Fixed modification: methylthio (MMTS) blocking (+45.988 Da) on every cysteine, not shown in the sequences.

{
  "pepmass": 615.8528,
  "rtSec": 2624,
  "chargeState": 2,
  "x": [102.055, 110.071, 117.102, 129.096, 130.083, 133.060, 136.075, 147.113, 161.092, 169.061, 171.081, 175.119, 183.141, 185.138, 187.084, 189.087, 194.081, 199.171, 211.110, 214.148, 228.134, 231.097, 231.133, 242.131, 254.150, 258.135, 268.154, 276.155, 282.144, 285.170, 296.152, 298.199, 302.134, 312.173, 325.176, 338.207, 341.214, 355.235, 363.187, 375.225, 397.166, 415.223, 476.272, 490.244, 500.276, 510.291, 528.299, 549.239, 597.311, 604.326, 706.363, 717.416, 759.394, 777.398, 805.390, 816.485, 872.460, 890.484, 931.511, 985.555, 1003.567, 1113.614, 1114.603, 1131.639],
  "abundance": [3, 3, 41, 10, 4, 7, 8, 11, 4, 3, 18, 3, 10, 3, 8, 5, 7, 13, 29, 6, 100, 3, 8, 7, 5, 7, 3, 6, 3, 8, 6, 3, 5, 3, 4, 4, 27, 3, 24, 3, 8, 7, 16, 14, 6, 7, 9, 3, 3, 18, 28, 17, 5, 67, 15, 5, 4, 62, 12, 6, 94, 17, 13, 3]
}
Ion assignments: {"immonium E": 102.055, "y1": 147.113, "b2-NH3": 211.110, "b2": 228.134, "internal TE": 231.097, "y2": 276.155, "internal ATE": 302.134, "internal QLL": 355.235, "y3": 363.187, "y4": 476.272, "y6": 706.363, "y7-H2O": 759.394, "y7": 777.398, "y8": 890.484, "y9-H2O": 985.555, "y9": 1003.567, "y10-H2O": 1113.614, "y10-NH3": 1114.603}
Interpretation: VQLLATEISEK 99%
Formula: C54H95N13O19 | Matched intensity: 57% | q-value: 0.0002 | Protein match: Vitellogenin (EOD39_13742, A0A662YPA3)

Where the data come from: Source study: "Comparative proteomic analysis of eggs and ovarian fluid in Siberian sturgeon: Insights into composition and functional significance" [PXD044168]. Sample: Acipenser baerii. The digesting enzyme was trypsin. Instrument = Orbitrap Exploris 480.